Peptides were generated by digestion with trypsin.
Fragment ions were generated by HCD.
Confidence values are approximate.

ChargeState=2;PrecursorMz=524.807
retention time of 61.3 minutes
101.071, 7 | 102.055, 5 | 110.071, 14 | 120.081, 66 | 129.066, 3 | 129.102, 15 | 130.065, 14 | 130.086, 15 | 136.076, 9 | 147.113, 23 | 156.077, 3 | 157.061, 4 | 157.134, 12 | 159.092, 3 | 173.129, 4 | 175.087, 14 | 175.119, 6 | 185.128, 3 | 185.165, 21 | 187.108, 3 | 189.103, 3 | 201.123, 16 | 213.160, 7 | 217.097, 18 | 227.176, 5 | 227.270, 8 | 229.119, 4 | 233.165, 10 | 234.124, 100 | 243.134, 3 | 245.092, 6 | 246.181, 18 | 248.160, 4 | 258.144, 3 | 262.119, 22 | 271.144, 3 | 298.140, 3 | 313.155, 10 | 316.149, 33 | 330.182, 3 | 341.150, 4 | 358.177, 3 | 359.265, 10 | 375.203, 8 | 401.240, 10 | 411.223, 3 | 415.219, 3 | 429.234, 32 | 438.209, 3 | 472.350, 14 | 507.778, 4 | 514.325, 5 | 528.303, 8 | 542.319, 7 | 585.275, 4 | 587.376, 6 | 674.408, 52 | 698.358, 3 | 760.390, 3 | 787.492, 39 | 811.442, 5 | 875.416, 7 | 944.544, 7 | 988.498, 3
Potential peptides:
1. NFISDLLVK (prob. 0.99)
PTMs: none | Molecular formula: C49H81N11O14 | Cleavages seen: 7 of 8 | Observed mass: 1047.599 Da | Order not fixed by the main ion series: N1-F2
Marked peaks: 120.081 [imm(F)], 129.102 [y1-H2O], 130.086 [y1-NH3], 147.113 [y1], 173.129 [internal IS-CO], 185.165 [internal LV-CO], 201.123 [internal IS], 213.160 [internal LV], 227.176 [internal LL], 229.119 [internal DL], 234.124 [a2], 245.092 [b2-NH3], 246.181 [y2], 262.119 [b2], 298.140 [internal ISD-H2O], 316.149 [internal ISD], 358.177 [b3-NH3], 359.265 [y3], 375.203 [b3], 429.234 [internal ISDL], 472.350 [y4], 587.376 [y5], 674.408 [y6], 787.492 [y7]